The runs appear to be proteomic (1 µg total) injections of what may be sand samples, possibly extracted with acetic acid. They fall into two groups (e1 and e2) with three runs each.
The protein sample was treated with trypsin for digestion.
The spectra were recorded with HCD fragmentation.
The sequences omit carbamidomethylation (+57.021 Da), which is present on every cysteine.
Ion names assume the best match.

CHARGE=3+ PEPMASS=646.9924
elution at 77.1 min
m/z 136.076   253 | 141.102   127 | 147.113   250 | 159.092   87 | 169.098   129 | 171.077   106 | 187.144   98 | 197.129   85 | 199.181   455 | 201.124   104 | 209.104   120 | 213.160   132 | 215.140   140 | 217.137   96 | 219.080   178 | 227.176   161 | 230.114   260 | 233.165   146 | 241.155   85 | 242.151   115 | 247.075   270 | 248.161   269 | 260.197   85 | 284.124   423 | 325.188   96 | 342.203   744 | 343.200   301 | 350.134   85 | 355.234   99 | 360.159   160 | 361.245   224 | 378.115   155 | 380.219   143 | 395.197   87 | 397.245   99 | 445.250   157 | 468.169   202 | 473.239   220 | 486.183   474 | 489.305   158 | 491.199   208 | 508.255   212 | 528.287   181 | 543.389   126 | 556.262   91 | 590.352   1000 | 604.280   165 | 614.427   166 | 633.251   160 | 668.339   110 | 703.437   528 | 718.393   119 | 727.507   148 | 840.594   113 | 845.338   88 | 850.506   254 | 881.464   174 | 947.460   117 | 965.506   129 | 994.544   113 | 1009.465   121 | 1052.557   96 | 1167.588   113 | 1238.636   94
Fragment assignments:
  147.113 y1
  248.161 y2
  361.245 y3
  489.305 y4
  590.352 y5
  703.437 y6
  850.506 y7
  1052.557 y9
  1167.588 y10
  1238.636 y11
  668.339 y12^2+
  227.176 b2
  342.203 b3
  473.239 b4
  604.280 b5
  199.181 a2
  445.250 a4
  284.124 int. PAD
  325.188 int. ITQ-18
  343.200 int. ITQ
  350.134 int. SDF
  360.159 int. IDM
  378.115 int. DMM
  486.183 int. PADSD
  491.199 int. IDMM
  633.251 int. PADSDF
Top hit: LIDMMPADSDFITQLTK
Chance of being right: 99%
Monoisotopic mass: 1937.9478 Da
Bond coverage: 14 of 16
Probable co-eluting peptide: AHVEAPTTASMLLAGLLLK (3+), giving b2 209.104, y2 260.197, b5 508.255, y5 543.389, y6 614.427, y7 727.507, y8 840.594